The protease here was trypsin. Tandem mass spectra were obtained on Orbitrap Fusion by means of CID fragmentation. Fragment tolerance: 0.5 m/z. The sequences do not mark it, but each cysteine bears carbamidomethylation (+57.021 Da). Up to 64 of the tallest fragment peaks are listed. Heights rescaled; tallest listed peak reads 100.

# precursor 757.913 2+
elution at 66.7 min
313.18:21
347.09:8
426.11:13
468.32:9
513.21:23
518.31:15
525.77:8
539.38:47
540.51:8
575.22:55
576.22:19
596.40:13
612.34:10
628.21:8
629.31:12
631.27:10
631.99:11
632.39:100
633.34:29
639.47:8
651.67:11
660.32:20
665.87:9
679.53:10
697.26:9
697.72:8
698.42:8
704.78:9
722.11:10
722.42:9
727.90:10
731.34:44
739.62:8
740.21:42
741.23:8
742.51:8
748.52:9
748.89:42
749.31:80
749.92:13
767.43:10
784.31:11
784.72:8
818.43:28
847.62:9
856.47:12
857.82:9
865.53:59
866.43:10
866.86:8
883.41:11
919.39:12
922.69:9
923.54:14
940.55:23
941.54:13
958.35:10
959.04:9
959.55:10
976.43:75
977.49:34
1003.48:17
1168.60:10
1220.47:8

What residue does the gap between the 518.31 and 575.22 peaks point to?
Taking the difference yields 56.91, in agreement with glycine (G), residue mass 57.02.

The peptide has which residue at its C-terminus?
The residue is arginine (R).

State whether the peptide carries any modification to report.
Modifications to report: none.

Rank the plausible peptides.
LAQLLGTSVGGGNTAR
Est. probability: 0.99

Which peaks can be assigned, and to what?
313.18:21 b3
347.09:8 y3
426.11:13 none
468.32:9 none
513.21:23 none
518.31:15 y5
525.77:8 none
539.38:47 b5
540.51:8 b5 13C
575.22:55 y6
576.22:19 y6 13C
596.40:13 b6
612.34:10 none
628.21:8 none
629.31:12 none
631.27:10 none
631.99:11 none
632.39:100 y7
633.34:29 y7 13C
639.47:8 none
651.67:11 none
660.32:20 none
665.87:9 y14^2
679.53:10 none
697.26:9 none
697.72:8 none
698.42:8 none
704.78:9 none
722.11:10 none
722.42:9 none
727.90:10 none
731.34:44 y8
739.62:8 none
740.21:42 none
741.23:8 none
742.51:8 none
748.52:9 none
748.89:42 none
749.31:80 precursor-18^2
749.92:13 none
767.43:10 b8-17
784.31:11 none
784.72:8 none
818.43:28 y9
847.62:9 none
856.47:12 none
857.82:9 none
865.53:59 b9-18
866.43:10 b9-18 13C
866.86:8 none
883.41:11 b9
919.39:12 y10
922.69:9 none
923.54:14 b10-17
940.55:23 b10
941.54:13 b10 13C
958.35:10 none
959.04:9 none
959.55:10 none
976.43:75 y11
977.49:34 y11 13C
1003.48:17 none
1168.60:10 b13
1220.47:8 none

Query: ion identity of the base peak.
The peak at m/z 632.39 belongs to y7, i.e. the last 7 residues (GGGNTAR), charge 1+.